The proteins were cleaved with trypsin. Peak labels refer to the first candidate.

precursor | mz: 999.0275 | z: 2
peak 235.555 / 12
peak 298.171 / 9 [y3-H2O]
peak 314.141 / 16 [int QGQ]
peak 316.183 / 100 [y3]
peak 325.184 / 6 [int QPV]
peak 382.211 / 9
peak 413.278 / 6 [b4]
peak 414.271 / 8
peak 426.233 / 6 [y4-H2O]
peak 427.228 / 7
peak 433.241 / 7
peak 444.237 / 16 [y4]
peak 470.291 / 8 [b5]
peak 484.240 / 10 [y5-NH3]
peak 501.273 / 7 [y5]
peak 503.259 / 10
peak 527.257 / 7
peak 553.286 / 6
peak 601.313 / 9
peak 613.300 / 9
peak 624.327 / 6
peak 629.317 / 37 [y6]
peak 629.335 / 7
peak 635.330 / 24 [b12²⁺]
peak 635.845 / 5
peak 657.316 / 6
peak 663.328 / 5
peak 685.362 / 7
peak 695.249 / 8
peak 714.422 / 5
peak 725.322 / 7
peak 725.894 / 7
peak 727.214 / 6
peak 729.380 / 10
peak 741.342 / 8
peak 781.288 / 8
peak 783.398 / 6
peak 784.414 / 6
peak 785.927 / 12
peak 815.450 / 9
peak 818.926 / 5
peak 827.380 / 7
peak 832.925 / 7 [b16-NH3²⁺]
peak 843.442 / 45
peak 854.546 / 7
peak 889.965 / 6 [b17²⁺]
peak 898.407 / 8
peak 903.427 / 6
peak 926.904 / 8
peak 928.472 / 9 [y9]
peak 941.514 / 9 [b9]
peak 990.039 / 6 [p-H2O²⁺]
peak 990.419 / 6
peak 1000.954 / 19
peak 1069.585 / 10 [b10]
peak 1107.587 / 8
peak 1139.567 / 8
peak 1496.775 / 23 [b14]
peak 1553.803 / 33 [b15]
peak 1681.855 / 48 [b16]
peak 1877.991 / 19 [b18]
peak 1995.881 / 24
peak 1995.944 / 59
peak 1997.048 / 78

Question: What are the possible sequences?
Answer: SILVGDKEVQEAVQGQPVT (99%)

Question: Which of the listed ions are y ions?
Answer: y3, y4, y5, y6 and y9.

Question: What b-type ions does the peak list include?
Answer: b4, b5, b9, b10, b12, b14, b15, b16, b17 and b18.

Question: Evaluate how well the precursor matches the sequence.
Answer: Error in ppm: -3.6 (calculated m/z 999.0311).